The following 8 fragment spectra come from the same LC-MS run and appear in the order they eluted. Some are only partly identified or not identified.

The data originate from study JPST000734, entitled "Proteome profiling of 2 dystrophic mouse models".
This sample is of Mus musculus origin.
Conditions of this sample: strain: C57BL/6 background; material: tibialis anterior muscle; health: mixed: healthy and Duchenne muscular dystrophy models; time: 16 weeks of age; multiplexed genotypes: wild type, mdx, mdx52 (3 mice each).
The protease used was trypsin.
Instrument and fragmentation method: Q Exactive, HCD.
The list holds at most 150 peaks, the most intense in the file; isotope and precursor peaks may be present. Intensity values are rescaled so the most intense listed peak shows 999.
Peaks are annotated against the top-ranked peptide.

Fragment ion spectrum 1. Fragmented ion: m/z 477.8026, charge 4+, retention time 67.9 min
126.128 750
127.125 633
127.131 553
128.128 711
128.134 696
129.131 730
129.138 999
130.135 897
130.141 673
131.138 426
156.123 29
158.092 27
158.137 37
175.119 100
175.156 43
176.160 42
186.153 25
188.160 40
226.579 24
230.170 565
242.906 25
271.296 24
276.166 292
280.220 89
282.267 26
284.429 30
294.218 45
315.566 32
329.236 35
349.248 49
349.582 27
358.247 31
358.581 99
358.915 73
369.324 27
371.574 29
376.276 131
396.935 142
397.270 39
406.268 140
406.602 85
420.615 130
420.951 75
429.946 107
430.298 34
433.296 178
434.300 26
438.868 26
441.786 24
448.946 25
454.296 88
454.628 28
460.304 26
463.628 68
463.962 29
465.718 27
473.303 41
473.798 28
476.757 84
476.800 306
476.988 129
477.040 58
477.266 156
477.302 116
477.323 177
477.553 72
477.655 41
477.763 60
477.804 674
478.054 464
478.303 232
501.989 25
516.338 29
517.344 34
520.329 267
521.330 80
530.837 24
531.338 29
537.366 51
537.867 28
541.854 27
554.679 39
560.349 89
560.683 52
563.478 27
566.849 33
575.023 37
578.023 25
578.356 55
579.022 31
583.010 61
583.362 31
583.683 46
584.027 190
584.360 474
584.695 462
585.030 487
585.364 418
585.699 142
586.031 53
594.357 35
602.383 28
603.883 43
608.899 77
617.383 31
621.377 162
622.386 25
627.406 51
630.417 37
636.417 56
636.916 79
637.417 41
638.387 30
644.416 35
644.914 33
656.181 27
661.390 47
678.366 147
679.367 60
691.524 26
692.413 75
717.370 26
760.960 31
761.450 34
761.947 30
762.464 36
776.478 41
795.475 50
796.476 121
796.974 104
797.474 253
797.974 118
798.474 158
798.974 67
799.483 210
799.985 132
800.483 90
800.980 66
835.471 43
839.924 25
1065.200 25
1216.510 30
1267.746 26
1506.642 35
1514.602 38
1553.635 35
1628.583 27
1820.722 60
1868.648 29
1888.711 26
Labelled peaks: 126.128 reporter ion, 127.125 reporter ion, 127.131 reporter ion, 128.128 reporter ion, 128.134 reporter ion, 129.131 reporter ion, 129.138 reporter ion, 130.135 reporter ion, 130.141 reporter ion, 131.138 reporter ion, 230.170 whole tag, 294.218 b1²⁺, 315.566 b2³⁺, 358.581 b3³⁺, 358.915 b3³⁺ iso1, 376.276 y1, 406.268 b4³⁺, 406.602 b4³⁺ iso1, 429.946 b5³⁺, 433.296 y2, 434.300 y2 iso1, 463.628 b6³⁺, 463.962 b6³⁺ iso1, 473.303 precursor-H2O⁴⁺, 477.804 precursor⁴⁺, 478.054 precursor⁴⁺ iso1, 478.303 precursor⁴⁺ iso2, 520.329 y3, 521.330 y3 iso1, 537.366 b3²⁺, 537.867 b3²⁺ iso1, 608.899 b4²⁺, 621.377 y4, 622.386 y4 iso1, 644.416 b5²⁺, 644.914 b5²⁺ iso1, 661.390 y8²⁺, 692.413 y5, 835.471 y6
Proposed sequence: [+229.1629]-K[+229.1629]K[+229.1629]EE[+14.0157]ATSGK[+229.1629], probability 0.85
Modified residues: a TMT 6/10/11-plex tag on the N-terminus, a TMT 6/10/11-plex tag on K1, a TMT 6/10/11-plex tag on K2, methylation on E4 and a TMT 6/10/11-plex tag on K9; Calculated mass: 1907.1863 Da; Mass error: -2.6 ppm

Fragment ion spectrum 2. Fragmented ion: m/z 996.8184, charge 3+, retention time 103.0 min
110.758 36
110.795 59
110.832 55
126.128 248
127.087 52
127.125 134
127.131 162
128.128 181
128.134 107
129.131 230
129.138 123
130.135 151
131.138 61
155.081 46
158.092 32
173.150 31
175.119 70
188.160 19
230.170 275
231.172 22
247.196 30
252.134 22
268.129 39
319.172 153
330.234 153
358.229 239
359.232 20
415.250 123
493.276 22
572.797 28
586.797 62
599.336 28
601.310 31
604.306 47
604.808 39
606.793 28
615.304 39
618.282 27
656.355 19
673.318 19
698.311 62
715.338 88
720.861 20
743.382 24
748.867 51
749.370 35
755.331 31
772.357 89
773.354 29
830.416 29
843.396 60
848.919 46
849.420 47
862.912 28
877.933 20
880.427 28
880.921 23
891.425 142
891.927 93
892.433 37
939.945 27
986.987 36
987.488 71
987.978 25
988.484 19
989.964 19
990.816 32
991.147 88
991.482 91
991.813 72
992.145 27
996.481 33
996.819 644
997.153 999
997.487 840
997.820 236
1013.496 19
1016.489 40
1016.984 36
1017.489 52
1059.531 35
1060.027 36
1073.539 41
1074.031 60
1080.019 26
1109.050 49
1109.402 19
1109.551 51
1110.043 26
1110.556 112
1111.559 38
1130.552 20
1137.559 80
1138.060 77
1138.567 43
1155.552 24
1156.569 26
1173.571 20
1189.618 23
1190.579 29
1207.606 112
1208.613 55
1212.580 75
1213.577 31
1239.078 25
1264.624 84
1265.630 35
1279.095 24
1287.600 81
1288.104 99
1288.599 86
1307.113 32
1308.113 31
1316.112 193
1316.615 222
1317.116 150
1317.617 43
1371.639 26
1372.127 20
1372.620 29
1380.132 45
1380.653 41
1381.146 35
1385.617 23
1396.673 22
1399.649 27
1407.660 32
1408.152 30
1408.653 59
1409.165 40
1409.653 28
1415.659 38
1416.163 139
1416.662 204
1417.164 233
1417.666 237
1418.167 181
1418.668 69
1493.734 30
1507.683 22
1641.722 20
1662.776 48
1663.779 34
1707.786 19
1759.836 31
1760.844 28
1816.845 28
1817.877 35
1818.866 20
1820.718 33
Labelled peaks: 126.128 reporter ion, 127.087 int. GP-CO, 127.125 reporter ion, 127.131 reporter ion, 128.128 reporter ion, 128.134 reporter ion, 129.131 reporter ion, 129.138 reporter ion, 130.135 reporter ion, 131.138 reporter ion, 155.081 int. GP, 158.092 y1-NH3, 175.119 y1, 230.170 whole tag, 231.172 whole tag iso1, 252.134 int. GPP, 268.129 int. GPP[+15.9949], 319.172 y3, 330.234 a1, 358.229 b1, 359.232 b1 iso1, 415.250 b2, 493.276 int. PPGLAG, 586.797 b10²⁺, 599.336 b4, 604.306 y13²⁺, 604.808 y13²⁺ iso1, 606.793 b11-NH3²⁺, 615.304 b11²⁺, 618.282 y6, 656.355 b5, 715.338 y7, 743.382 b6, 748.867 b14²⁺, 749.370 b14²⁺ iso1, 755.331 y8-NH3, 772.357 y8, 773.354 y8 iso1, 830.416 b7, 843.396 y9, 862.912 b16²⁺, 880.427 y19²⁺, 880.921 y19²⁺ iso1, 891.425 b17²⁺, 891.927 b17²⁺ iso1, 892.433 b17²⁺ iso2, 939.945 b18²⁺, 986.987 y21²⁺, 987.488 y21²⁺ iso1, 987.978 y21²⁺ iso2, 988.484 a9, 990.816 precursor-H2O³⁺, 991.147 precursor-NH3³⁺, 991.482 precursor-NH3³⁺ iso1, 991.813 precursor-NH3³⁺ iso2, 992.145 precursor-NH3³⁺ iso3, 996.819 precursor³⁺, 997.153 precursor³⁺ iso1, 997.487 precursor³⁺ iso2, 997.820 precursor³⁺ iso3, 1013.496 y11, 1016.489 b9, 1073.539 b21²⁺, 1074.031 b21²⁺ iso1, 1080.019 y23²⁺, 1109.050 b22²⁺, 1109.551 b22²⁺ iso1, 1110.043 b22²⁺ iso2, 1110.556 y12, 1111.559 y12 iso1, 1137.559 b23²⁺, 1138.060 b23²⁺ iso1, 1138.567 b23²⁺ iso2, 1155.552 b10-NH3, 1156.569 b10-NH3 iso1, 1190.579 y13-NH3, 1207.606 y13, 1208.613 y13 iso1, 1212.580 b11-NH3, 1213.577 b11-NH3 iso1, 1239.078 y27²⁺, 1264.624 y14, 1265.630 y14 iso1, 1279.095 y28-NH3²⁺, 1287.600 y28²⁺, 1288.104 y28²⁺ iso1, 1288.599 y28²⁺ iso2, 1307.113 y29-H2O²⁺, 1316.112 y29²⁺, 1316.615 y29²⁺ iso1, 1317.116 y29²⁺ iso2, 1317.617 y29²⁺ iso3, 1407.660 b29²⁺, 1408.152 b29²⁺ iso1, 1408.653 b29²⁺ iso2, 1409.165 b29²⁺ iso3, 1662.776 y18, 1663.779 y18 iso1, 1707.786 b16-NH3, 1759.836 y19, 1760.844 y19 iso1, 1816.845 y20, 1817.877 y20 iso1, 1818.866 y20 iso2
Proposed sequence: [+229.1629]-QGPSGSSGERGPP[+15.9949]GPMGPPGLAGPP[+15.9949]GESGR, probability 0.70

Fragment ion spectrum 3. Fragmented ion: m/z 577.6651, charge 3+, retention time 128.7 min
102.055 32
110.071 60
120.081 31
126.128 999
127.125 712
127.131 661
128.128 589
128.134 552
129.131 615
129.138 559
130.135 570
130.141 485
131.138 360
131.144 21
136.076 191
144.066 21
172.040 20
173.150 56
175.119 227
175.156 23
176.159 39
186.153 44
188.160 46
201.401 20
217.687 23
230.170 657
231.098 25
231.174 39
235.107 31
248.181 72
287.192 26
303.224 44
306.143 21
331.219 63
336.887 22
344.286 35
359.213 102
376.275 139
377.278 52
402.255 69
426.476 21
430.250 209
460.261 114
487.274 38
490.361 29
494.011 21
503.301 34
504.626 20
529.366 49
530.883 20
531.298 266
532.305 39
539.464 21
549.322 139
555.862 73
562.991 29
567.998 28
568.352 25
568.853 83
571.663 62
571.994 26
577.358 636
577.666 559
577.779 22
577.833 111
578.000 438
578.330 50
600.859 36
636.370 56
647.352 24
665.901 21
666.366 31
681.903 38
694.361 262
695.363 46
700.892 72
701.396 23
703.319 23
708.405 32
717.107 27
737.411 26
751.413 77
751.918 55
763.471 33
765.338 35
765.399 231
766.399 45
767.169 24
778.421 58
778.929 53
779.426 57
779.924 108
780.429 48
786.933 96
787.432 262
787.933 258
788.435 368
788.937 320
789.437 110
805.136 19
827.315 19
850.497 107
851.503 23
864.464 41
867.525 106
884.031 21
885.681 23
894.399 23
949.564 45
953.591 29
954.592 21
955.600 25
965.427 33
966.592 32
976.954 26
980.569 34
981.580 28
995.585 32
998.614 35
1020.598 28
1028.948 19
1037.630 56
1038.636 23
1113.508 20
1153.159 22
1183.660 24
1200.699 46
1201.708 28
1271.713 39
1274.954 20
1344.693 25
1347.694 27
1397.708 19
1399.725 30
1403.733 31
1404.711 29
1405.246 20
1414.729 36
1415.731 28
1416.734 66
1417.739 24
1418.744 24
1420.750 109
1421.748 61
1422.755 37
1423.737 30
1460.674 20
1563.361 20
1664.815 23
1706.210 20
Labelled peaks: 102.055 imm(E), 120.081 imm(F), 126.128 reporter ion, 127.125 reporter ion, 127.131 reporter ion, 128.128 reporter ion, 128.134 reporter ion, 129.131 reporter ion, 129.138 reporter ion, 130.135 reporter ion, 130.141 reporter ion, 131.138 reporter ion, 131.144 reporter ion, 136.076 imm(Y), 230.170 whole tag, 231.174 whole tag iso1, 303.224 a1, 306.143 int. AYA, 331.219 b1, 460.261 b2, 503.301 a3, 529.366 y2-NH3, 531.298 b3, 532.305 b3 iso1, 571.663 precursor-H2O³⁺, 571.994 precursor-H2O³⁺ iso1, 577.666 precursor³⁺, 578.000 precursor³⁺ iso1, 578.330 precursor³⁺ iso2, 636.370 y9²⁺, 666.366 a4, 694.361 b4, 695.363 b4 iso1, 700.892 y10²⁺, 701.396 y10²⁺ iso1, 737.411 a5, 763.471 y4-NH3, 765.399 b5, 766.399 b5 iso1, 850.497 y5-NH3, 851.503 y5-NH3 iso1, 864.464 b6, 867.525 y5, 949.564 y6-NH3, 966.592 y6, 1020.598 y7-NH3, 1037.630 y7, 1038.636 y7 iso1, 1183.660 y8-NH3, 1200.699 y8, 1201.708 y8 iso1
Proposed sequence: [+229.1629]-TEAYAVSSFK[+229.1629]R[+14.0157], probability 0.50

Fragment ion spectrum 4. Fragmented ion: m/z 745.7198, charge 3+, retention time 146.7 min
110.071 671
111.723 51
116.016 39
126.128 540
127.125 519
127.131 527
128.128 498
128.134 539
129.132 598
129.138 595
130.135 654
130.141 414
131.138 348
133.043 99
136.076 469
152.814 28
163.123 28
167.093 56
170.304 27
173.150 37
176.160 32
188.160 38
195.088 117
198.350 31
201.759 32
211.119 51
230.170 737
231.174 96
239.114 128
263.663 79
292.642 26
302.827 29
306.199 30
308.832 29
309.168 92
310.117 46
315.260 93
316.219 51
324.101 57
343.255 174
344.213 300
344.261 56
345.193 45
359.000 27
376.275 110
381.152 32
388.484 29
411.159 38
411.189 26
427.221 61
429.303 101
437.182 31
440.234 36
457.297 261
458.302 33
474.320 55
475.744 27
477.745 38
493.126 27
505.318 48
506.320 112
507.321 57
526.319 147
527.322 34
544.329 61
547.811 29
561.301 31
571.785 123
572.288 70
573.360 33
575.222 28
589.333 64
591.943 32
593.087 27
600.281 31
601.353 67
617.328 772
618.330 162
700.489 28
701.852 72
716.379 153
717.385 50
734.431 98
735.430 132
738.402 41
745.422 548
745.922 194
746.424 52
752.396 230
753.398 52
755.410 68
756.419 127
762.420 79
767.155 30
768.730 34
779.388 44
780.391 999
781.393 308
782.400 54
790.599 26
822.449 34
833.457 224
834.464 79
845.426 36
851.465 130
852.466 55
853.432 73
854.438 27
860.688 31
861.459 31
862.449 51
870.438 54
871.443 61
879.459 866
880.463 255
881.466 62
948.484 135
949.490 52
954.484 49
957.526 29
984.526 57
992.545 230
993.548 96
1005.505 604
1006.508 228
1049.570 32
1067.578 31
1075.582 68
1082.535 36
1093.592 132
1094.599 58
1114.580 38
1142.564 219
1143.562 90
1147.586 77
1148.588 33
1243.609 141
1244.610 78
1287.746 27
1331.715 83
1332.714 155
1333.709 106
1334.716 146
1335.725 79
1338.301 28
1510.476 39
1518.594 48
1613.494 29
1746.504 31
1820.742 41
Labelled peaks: -
Proposed sequence: unassigned

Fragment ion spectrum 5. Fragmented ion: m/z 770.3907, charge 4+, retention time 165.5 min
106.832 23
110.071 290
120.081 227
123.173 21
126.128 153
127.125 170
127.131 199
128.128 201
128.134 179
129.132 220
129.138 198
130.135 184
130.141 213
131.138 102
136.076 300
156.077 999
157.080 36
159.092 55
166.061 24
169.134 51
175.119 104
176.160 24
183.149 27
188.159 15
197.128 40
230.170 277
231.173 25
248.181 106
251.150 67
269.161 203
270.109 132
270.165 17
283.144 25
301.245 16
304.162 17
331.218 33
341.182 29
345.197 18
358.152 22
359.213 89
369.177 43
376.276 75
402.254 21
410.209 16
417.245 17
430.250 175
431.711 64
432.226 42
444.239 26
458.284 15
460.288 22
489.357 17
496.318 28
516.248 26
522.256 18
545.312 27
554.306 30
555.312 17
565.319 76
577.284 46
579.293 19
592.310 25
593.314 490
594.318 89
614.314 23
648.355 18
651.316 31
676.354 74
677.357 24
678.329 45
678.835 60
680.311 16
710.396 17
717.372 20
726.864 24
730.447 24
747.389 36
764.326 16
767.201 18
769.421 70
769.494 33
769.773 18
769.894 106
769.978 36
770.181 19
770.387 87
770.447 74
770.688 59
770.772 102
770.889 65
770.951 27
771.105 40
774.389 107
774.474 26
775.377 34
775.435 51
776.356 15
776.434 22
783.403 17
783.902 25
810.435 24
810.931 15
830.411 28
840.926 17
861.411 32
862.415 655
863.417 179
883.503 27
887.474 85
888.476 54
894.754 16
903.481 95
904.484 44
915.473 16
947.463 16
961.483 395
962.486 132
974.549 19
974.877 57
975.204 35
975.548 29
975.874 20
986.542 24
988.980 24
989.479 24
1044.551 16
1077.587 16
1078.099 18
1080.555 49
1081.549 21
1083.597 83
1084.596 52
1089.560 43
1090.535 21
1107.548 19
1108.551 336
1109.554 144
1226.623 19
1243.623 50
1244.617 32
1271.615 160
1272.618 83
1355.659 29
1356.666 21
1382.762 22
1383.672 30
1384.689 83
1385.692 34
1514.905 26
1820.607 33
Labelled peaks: 110.071 imm(H), 126.128 reporter ion, 127.125 reporter ion, 127.131 reporter ion, 128.128 reporter ion, 128.134 reporter ion, 129.132 reporter ion, 129.138 reporter ion, 130.135 reporter ion, 130.141 reporter ion, 131.138 reporter ion, 136.076 imm(Y), 159.092 imm(W), 175.119 y1, 230.170 whole tag, 231.173 whole tag iso1, 304.162 y2, 331.218 a1, 341.182 int. GSPV, 358.152 int. GYH, 359.213 b1, 417.245 y3, 444.239 y7²⁺, 554.306 y4, 555.312 y4 iso1, 577.284 b3, 648.355 a4, 676.354 b4, 677.357 b4 iso1, 678.329 b9²⁺, 678.835 b9²⁺ iso1, 717.372 y5, 726.864 b10²⁺, 770.387 precursor⁴⁺, 774.389 y6, 783.403 b11²⁺, 783.902 b11²⁺ iso1, 887.474 y7, 888.476 y7 iso1, 903.481 b6, 904.484 b6 iso1, 986.542 y8, 1083.597 y9, 1084.596 y9 iso1, 1089.560 b7, 1226.623 b8, 1355.659 b9, 1356.666 b9 iso1
Proposed sequence: [+229.1629]-ESMVVQWHEPINN[+0.9840]GGSPVIGYHLER, probability 0.50; alternatively [+229.1629]-ESMVVQWHEPIN[+0.9840]NGGSPVIGYHLER, probability 0.30; alternatively [+229.1629]-ESMVVQWHEPINNGGSPVIGYHLER selected as M+1, probability 0.15

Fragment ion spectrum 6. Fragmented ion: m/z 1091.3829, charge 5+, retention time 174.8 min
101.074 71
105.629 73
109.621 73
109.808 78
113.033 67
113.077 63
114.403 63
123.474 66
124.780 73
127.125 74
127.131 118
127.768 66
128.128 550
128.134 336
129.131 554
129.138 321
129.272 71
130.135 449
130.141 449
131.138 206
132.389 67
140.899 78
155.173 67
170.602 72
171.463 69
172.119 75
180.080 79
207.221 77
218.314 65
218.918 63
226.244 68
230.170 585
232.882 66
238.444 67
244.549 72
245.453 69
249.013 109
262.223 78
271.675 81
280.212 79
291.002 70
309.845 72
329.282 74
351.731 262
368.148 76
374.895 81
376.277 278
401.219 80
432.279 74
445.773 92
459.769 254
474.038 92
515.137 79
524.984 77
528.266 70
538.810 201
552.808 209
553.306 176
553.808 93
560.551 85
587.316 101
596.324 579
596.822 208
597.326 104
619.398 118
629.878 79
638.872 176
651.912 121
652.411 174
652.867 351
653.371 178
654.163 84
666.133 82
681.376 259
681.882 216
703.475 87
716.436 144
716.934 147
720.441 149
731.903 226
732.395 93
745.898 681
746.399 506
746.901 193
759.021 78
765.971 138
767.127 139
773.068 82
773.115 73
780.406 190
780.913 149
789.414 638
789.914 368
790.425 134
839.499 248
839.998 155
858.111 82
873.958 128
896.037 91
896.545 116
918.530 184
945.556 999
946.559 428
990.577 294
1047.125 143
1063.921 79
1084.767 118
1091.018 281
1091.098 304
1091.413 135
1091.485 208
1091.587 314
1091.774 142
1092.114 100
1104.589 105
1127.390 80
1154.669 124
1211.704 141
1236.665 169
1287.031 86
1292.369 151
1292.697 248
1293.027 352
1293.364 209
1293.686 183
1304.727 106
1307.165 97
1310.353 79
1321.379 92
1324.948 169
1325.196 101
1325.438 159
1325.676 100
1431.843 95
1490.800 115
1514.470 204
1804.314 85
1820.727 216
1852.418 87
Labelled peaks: 101.074 imm(Q), 127.125 reporter ion, 127.131 reporter ion, 128.128 reporter ion, 128.134 reporter ion, 129.131 reporter ion, 129.138 reporter ion, 130.135 reporter ion, 130.141 reporter ion, 131.138 reporter ion, 230.170 whole tag, 351.731 b2²⁺, 376.277 y1, 459.769 b4²⁺, 552.808 b5²⁺, 553.306 b5²⁺ iso1, 553.808 b5²⁺ iso2, 587.316 b6-H2O²⁺, 596.324 b6²⁺, 596.822 b6²⁺ iso1, 597.326 b6²⁺ iso2, 619.398 y4, 651.912 y8²⁺, 652.411 y8²⁺ iso1, 652.867 b7²⁺, 653.371 b7²⁺ iso1, 681.376 b8²⁺, 681.882 b8²⁺ iso1, 716.436 y9²⁺, 716.934 y9²⁺ iso1, 720.441 y5, 745.898 b9²⁺, 746.399 b9²⁺ iso1, 746.901 b9²⁺ iso2, 765.971 y10²⁺, 780.406 b10-H2O²⁺, 780.913 b10-H2O²⁺ iso1, 789.414 b10²⁺, 789.914 b10²⁺ iso1, 790.425 b10²⁺ iso2, 839.499 y11²⁺, 839.998 y11²⁺ iso1, 896.037 y12²⁺, 896.545 y12²⁺ iso1, 918.530 b4, 945.556 y7, 946.559 y7 iso1, 1292.369 y30³⁺, 1292.697 y30³⁺ iso1, 1293.027 y30³⁺ iso2, 1293.364 y30³⁺ iso3, 1304.727 b7, 1321.379 y31³⁺, 1431.843 y9, 1490.800 b9
Proposed sequence: [+229.1629]-K[+229.1629]DSEWSLGESPAGGEEQDK[+229.1629]QNANSQLSTLFVEK[+229.1629]PQTGSVK[+229.1629] selected as M+1, probability 0.50; alternatively [+229.1629]-K[+229.1629]DSEWSLGESPAGGEEQDK[+229.1629]QNANSQ[+0.9840]LSTLFVEK[+229.1629]PQTGSVK[+229.1629], probability 0.10; alternatively [+229.1629]-K[+229.1629]DSEWSLGESPAGGEEQDK[+229.1629]QNAN[+0.9840]SQLSTLFVEK[+229.1629]PQTGSVK[+229.1629], probability 0.10; alternatively [+229.1629]-K[+229.1629]DSEWSLGESPAGGEEQDK[+229.1629]QN[+0.9840]ANSQLSTLFVEK[+229.1629]PQTGSVK[+229.1629], probability 0.05

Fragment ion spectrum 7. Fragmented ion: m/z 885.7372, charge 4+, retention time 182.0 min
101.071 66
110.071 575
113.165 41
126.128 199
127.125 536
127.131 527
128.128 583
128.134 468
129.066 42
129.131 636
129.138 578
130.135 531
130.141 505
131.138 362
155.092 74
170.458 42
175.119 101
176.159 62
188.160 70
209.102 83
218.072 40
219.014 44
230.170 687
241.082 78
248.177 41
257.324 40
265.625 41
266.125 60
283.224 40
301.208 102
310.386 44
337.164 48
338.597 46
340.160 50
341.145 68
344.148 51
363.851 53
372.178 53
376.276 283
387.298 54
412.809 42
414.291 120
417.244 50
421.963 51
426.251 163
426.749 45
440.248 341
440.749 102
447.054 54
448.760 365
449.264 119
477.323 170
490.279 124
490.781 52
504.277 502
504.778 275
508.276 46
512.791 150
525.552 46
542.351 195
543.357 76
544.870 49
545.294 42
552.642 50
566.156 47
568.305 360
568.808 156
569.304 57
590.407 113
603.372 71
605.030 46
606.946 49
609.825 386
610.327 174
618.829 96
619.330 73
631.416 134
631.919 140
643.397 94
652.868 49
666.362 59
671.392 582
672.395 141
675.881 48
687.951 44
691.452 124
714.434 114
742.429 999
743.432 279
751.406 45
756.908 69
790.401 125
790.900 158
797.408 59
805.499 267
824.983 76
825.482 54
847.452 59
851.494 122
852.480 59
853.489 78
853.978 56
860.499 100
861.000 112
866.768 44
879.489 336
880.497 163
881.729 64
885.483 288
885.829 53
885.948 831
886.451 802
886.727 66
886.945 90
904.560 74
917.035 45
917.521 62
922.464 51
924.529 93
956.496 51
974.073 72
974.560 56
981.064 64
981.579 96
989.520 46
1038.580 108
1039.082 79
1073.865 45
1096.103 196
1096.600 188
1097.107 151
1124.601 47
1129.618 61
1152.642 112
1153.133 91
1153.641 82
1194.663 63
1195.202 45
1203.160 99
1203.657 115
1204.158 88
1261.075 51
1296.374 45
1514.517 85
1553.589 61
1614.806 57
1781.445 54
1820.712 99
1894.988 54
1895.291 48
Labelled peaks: -
Proposed sequence: unassigned

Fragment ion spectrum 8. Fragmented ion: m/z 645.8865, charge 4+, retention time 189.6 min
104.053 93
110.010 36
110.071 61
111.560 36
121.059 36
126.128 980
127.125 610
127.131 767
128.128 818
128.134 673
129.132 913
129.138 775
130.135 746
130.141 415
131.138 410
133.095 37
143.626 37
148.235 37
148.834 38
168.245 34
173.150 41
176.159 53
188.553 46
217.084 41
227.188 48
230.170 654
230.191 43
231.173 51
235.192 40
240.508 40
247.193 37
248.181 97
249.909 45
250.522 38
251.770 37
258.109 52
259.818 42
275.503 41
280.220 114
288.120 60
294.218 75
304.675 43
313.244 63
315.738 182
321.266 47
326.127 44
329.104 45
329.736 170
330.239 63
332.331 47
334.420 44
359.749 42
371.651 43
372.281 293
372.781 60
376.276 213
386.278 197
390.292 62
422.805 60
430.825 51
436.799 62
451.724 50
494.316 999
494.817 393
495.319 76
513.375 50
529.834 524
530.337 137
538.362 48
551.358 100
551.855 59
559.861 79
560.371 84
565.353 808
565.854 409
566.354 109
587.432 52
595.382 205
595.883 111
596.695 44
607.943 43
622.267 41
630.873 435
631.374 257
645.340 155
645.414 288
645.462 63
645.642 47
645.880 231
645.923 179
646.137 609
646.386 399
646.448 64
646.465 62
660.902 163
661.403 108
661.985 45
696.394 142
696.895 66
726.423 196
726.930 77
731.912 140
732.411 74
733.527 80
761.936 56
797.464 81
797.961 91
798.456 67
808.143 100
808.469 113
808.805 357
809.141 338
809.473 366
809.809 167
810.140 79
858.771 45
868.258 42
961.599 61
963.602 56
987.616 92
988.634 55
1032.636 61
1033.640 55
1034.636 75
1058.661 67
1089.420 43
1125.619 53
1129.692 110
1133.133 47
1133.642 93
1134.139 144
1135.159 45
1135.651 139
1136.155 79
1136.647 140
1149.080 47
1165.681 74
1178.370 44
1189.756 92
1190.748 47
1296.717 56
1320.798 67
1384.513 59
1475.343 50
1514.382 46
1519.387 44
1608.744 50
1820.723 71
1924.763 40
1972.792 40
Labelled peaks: 104.053 imm(M), 126.128 reporter ion, 127.125 reporter ion, 127.131 reporter ion, 128.128 reporter ion, 128.134 reporter ion, 129.132 reporter ion, 129.138 reporter ion, 130.135 reporter ion, 130.141 reporter ion, 131.138 reporter ion, 217.084 int. TD, 230.170 whole tag, 231.173 whole tag iso1, 258.109 int. DAA, 288.120 int. TDA, 294.218 b1²⁺, 329.736 b2²⁺, 330.239 b2²⁺ iso1, 376.276 y1, 386.278 b3²⁺, 436.799 b4²⁺, 494.316 b5²⁺, 494.817 b5²⁺ iso1, 495.319 b5²⁺ iso2, 529.834 b6²⁺, 530.337 b6²⁺ iso1, 559.861 y5²⁺, 560.371 y5²⁺ iso1, 565.353 b7²⁺, 565.854 b7²⁺ iso1, 566.354 b7²⁺ iso2, 587.432 b1, 595.382 y6²⁺, 595.883 y6²⁺ iso1, 630.873 b8²⁺, 631.374 b8²⁺ iso1, 645.880 precursor⁴⁺, 646.137 precursor⁴⁺ iso1, 646.386 precursor⁴⁺ iso2, 660.902 y7²⁺, 661.403 y7²⁺ iso1, 696.394 b9²⁺, 696.895 b9²⁺ iso1, 726.423 y8²⁺, 726.930 y8²⁺ iso1, 731.912 b10²⁺, 732.411 b10²⁺ iso1, 733.527 y2, 761.936 y9²⁺, 797.464 y10²⁺, 797.961 y10²⁺ iso1, 798.456 y10²⁺ iso2, 987.616 b5, 988.634 b5 iso1, 1058.661 b6, 1129.692 b7, 1189.756 y6, 1190.748 y6 iso1, 1320.798 y7
Proposed sequence: [+229.1629]-K[+229.1629]AITDAAMMAE[+14.0157]ELK[+229.1629]K[+229.1629], probability 0.40; alternatively [+229.1629]-K[+229.1629]AITDAAMMAEE[+14.0157]LK[+229.1629]K[+229.1629], probability 0.40